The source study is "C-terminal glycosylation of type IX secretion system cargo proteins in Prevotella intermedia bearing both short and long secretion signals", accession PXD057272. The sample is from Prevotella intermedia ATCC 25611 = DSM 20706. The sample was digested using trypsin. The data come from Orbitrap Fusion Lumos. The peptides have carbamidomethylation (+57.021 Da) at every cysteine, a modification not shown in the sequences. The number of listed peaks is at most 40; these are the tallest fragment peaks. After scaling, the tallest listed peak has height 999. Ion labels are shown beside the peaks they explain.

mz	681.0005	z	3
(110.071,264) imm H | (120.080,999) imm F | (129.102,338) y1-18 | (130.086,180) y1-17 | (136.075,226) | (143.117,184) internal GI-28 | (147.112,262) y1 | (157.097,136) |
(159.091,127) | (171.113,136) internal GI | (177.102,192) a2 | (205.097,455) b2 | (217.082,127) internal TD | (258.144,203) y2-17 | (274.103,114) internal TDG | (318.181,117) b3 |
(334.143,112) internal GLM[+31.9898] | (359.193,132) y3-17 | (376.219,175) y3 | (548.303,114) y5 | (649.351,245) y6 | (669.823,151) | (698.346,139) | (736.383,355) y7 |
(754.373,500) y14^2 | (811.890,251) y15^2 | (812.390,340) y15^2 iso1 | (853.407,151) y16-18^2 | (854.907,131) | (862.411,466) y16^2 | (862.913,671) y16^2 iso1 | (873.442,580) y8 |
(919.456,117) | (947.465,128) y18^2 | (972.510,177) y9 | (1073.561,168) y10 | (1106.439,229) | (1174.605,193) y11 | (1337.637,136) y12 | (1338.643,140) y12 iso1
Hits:
* FGITDGLM[+31.9898]TTVHSTTATQK - strong, 90%
Formula: C86H141N23O32S; Error: -1.8 ppm; Share of listed intensity explained: 87%; Bonds covered: 15 of 18; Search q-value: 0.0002; Residues the ladder does not order: G6-L7, T15-A16, T17-Q18